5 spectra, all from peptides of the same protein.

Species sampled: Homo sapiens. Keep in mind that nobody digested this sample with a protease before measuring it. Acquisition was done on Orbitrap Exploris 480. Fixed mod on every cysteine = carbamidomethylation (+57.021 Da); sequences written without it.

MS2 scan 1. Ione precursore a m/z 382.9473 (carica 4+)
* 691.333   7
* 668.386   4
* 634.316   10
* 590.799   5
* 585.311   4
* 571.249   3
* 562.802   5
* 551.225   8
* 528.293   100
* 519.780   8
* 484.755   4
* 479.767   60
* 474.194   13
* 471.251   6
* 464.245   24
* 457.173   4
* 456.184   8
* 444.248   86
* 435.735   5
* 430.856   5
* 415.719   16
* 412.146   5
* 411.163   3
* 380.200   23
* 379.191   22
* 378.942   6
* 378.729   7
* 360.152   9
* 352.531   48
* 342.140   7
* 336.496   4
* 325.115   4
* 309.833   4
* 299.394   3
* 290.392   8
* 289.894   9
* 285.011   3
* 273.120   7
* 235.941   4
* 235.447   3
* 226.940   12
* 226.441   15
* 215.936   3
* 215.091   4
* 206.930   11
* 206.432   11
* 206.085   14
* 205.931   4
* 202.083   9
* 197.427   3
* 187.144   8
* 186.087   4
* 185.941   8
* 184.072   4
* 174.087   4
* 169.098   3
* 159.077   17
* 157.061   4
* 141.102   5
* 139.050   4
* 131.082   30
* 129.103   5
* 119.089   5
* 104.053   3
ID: SANSNPAMAPRERK (prob. 0.99)
Ion assignments: y6++ = 378.73, y7++ = 444.25, y8++ = 479.77, y9++ = 528.29, y9+++ = 352.53, y10++ = 585.31, b2 = 159.08, b3 = 273.12, b4 = 360.15, b5 = 474.19, b6 = 571.25, y1-H2O = 129.10, y5-NH3 = 668.39, y7-NH3++ = 435.74, y8-NH3++ = 471.25, y9-NH3++ = 519.78, b4-H2O = 342.14, b5-H2O = 456.18, b5-NH3 = 457.17, a2 = 131.08, int. PA-CO = 141.10, int. PA = 169.10, int. NS-CO = 174.09, int. NS-H2O = 184.07, int. AN = 186.09, int. NS = 202.08, immonium M = 104.05

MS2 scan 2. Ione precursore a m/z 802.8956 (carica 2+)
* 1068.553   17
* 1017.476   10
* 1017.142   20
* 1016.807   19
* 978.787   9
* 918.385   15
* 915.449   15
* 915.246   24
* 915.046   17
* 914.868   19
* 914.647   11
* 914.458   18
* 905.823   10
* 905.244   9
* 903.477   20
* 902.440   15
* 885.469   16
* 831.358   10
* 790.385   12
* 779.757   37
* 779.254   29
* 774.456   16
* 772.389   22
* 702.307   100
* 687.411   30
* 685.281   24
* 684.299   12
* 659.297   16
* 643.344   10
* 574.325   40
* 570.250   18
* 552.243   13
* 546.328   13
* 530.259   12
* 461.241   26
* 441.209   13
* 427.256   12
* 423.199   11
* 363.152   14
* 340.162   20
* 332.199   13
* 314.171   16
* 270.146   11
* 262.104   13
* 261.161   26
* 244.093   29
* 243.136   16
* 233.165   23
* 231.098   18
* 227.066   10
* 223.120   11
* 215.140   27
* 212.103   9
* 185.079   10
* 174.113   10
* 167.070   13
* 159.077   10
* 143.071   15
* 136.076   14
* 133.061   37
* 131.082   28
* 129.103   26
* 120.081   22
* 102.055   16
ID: FLAELLSEPNQTEN (prob. 0.99)
Ion assignments: y1 = 133.06, y2 = 262.10, y3 = 363.15, y6 = 702.31, y7 = 831.36, y8 = 918.39, b2 = 261.16, b3 = 332.20, b4 = 461.24, b5 = 574.33, b6 = 687.41, b8 = 903.48, y2-H2O = 244.09, y6-H2O = 684.30, y6-NH3 = 685.28, b8-H2O = 885.47, a2 = 233.17, a5 = 546.33, int. LAE = 314.17, int. PNQ = 340.16, int. LAEL = 427.26, int. PNQT = 441.21, int. PNQTE = 570.25, immonium E = 102.06, immonium F = 120.08

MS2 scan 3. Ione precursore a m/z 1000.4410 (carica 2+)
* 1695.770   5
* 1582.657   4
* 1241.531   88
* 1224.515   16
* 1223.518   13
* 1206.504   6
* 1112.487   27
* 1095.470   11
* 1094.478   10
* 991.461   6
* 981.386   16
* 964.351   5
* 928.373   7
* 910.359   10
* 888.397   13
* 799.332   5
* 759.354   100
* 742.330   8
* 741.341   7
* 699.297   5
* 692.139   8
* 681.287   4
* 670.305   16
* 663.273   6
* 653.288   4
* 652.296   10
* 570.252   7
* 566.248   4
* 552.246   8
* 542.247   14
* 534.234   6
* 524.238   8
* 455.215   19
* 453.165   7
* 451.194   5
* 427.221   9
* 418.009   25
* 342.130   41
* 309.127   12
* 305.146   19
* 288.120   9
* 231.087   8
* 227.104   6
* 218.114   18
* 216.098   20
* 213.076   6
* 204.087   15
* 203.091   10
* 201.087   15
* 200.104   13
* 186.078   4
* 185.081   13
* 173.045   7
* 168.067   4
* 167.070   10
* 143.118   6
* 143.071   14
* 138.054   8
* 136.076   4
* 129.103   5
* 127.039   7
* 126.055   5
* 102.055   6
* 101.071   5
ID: EPNQTENDALEPEDLSQA (prob. 0.99)
Ion assignments: y2 = 218.11, y3 = 305.15, y7 = 759.35, y8 = 888.40, b2 = 227.10, b5 = 570.25, b6 = 699.30, b8 = 928.37, b10 = 1112.49, b11 = 1241.53, b14 = 1582.66, y2-H2O = 200.10, y2-NH3 = 201.09, y3-NH3 = 288.12, y7-H2O = 741.34, y7-NH3 = 742.33, b4-H2O = 451.19, b5-H2O = 552.25, b6-H2O = 681.29, b8-H2O = 910.36, b9-H2O = 981.39, b10-H2O = 1094.48, b10-NH3 = 1095.47, b11-H2O = 1223.52, b11-NH3 = 1224.52, a1 = 102.06, int. SQ = 216.10, int. PED = 342.13, int. PEDL = 455.22, int. PEDLS = 542.25, int. PEDLSQ = 670.31, immonium Q = 101.07

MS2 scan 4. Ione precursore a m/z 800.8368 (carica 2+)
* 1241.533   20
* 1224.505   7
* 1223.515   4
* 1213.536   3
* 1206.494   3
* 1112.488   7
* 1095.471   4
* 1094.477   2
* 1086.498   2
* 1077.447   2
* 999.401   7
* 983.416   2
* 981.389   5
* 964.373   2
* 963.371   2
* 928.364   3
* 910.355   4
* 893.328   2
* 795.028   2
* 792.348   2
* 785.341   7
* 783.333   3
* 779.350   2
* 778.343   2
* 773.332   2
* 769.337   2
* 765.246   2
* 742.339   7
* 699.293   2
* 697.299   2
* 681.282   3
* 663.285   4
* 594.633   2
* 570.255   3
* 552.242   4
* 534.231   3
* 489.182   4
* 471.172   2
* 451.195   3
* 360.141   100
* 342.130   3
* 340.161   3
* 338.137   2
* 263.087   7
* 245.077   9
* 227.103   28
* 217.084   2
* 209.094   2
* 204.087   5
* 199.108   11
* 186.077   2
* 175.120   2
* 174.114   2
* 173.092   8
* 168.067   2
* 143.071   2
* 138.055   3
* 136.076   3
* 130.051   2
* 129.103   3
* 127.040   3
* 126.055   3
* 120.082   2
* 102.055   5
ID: EPNQTENDALEPED (prob. 0.99)
Ion assignments: y2 = 263.09, y3 = 360.14, y4 = 489.18, b2 = 227.10, b5 = 570.26, b6 = 699.29, b8 = 928.36, b9 = 999.40, b10 = 1112.49, b11 = 1241.53, y2-H2O = 245.08, y3-H2O = 342.13, y4-H2O = 471.17, b2-H2O = 209.09, b4-H2O = 451.20, b5-H2O = 552.24, b6-H2O = 681.28, b8-H2O = 910.36, b9-H2O = 981.39, b10-H2O = 1094.48, b11-H2O = 1223.52, b11-NH3 = 1224.51, a1 = 102.06, a2 = 199.11, a11 = 1213.54, int. PNQ = 340.16

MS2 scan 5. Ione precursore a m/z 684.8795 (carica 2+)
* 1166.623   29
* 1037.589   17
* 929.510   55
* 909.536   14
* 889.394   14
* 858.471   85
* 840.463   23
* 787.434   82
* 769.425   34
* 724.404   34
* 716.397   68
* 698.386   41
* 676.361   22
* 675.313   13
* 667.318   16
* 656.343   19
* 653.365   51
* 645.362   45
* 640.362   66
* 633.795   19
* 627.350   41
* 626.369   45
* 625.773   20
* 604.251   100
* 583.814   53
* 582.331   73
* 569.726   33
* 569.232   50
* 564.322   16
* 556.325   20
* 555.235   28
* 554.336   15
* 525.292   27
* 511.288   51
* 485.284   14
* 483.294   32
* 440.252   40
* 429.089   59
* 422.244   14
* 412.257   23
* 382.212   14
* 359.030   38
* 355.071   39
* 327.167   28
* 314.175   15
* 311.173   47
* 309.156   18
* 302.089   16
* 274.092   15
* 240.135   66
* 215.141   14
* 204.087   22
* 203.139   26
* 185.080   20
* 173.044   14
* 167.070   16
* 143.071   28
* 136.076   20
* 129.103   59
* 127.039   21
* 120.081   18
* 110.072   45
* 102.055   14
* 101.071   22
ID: [Gln->pyro-Glu]-QKSLAAAAGKQELA (prob. 0.99)
Ion assignments: y2 = 203.14, y6 = 645.36, y7 = 716.40, y8 = 787.43, y9 = 858.47, y10 = 929.51, b2 = 240.14, b3 = 327.17, b4 = 440.25, b5 = 511.29, b6 = 582.33, b7 = 653.37, b8 = 724.40, b11 = 1037.59, b12 = 1166.62, b12++ = 583.81, b13++ = 640.36, y3-H2O = 314.18, y6-H2O = 627.35, y7-H2O = 698.39, y8-H2O = 769.43, y9-H2O = 840.46, b3-H2O = 309.16, b4-H2O = 422.24, b6-H2O = 564.32, b9-H2O++ = 382.21, a4 = 412.26, a5 = 483.29, a6 = 554.34, p-NH3++ = 676.36, immonium Q = 101.07, immonium E = 102.06

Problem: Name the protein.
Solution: Somatostatin (SST, P61278).

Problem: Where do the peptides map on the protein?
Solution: QKSLAAAAGKQELA (36-49), FLAELLSEPNQTEN (52-65), EPNQTENDALEPED (59-72), EPNQTENDALEPEDLSQA (59-76), SANSNPAMAPRERK (89-102).

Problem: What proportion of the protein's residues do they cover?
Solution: Sequence coverage is 46% (53 of 116 residues).